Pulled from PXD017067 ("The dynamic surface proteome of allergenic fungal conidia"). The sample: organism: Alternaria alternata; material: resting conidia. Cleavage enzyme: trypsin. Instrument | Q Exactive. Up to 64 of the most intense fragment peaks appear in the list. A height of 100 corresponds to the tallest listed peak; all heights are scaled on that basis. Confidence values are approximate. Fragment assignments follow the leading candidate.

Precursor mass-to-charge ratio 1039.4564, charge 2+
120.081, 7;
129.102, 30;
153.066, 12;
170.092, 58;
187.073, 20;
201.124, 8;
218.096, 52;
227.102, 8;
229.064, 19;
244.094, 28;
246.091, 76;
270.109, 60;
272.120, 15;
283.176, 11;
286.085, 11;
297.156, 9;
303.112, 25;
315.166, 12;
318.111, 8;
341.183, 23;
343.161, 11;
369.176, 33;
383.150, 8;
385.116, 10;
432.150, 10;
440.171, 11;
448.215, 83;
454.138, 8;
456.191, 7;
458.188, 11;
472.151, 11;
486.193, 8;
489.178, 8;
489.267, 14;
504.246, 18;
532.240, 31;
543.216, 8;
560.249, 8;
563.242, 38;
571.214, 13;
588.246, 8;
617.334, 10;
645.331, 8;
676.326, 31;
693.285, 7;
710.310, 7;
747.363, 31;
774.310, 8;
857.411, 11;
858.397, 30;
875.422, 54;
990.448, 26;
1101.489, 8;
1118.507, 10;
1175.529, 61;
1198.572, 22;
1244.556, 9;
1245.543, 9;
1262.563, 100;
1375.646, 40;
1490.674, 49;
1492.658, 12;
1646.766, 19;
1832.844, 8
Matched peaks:
187.073: int(GE)
201.124: int(LS)
218.096: a2
229.064: b2-NH3
244.094: int(QD)
246.091: b2
286.085: b3-NH3
303.112: b3
318.111: int(MGE)
343.161: int(GEGV)
432.150: b4
448.215: y4
472.151: b5-NH3
489.178: b5
560.249: a6
563.242: y5
571.214: b6-NH3
588.246: b6
676.326: y6
747.363: y7
857.411: y8-H2O
858.397: y8-NH3
875.422: y8
990.448: y9
1101.489: y10-NH3
1118.507: y10
1175.529: y11
1244.556: y12-H2O
1245.543: y12-NH3
1262.563: y12
1375.646: y13
1490.674: y14
1646.766: y16
Candidates, best first:
1. NMGEGVDLSGQDQALDRESG, probability 0.99
Elemental formula: C81H132N26O36S
Monoisotopic mass: 2076.9018 Da
Precursor error: -1.7 ppm
Explained intensity: 65%
Measured neutral mass: 2076.898 Da
Specificity: one end was not made by the enzyme
Stretches of unproven order: N1-M2, R17-G20